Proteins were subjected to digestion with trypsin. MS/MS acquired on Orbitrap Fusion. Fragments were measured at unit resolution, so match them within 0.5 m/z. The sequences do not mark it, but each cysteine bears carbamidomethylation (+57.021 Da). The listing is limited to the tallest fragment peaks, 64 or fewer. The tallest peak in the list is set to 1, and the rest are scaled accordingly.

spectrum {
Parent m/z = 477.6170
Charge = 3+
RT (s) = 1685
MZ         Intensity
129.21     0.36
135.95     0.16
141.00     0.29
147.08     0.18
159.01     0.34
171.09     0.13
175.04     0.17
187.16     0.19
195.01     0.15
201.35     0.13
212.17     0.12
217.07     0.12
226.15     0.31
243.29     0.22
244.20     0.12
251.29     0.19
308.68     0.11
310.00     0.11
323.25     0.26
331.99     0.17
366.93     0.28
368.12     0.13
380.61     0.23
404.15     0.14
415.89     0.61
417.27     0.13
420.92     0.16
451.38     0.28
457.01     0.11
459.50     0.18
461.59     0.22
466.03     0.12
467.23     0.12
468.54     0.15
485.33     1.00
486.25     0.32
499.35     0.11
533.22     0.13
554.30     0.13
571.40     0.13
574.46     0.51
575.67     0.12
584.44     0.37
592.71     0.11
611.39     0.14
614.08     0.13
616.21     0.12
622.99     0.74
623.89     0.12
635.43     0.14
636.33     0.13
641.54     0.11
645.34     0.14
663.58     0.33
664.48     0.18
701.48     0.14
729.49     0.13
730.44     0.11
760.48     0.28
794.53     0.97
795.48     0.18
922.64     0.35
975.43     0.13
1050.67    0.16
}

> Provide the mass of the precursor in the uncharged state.
From (m/z − 1.00728) × 3 we get 1429.829 Da.

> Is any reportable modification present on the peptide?
Modifications to report: none.

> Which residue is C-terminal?
K, lysine.

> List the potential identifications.
GEPPKKPLVPSGPK (99%)

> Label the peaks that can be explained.
129.21 [y1-H2O], 147.08 [y1], 159.01 [a2], 187.16 [b2], 226.15 [y2-H2O], 243.29 [y5(2+)], 244.20 [y2], 485.33 [y5], 486.25 [y5+i], 574.46 [y11(2+)], 584.44 [y6], 622.99 [y12(2+)], 794.53 [y8], 795.48 [y8+i], 922.64 [y9], 1050.67 [y10]

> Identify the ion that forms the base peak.
m/z 485.33 is assigned as y5, that is, the last 5 residues (PSGPK), charge 1+.

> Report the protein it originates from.
Probable glutamyl endopeptidase, chloroplastic (GEP, Q8VZF3), residues 281 to 294; the same sequence is also encoded elsewhere (other genes: 4).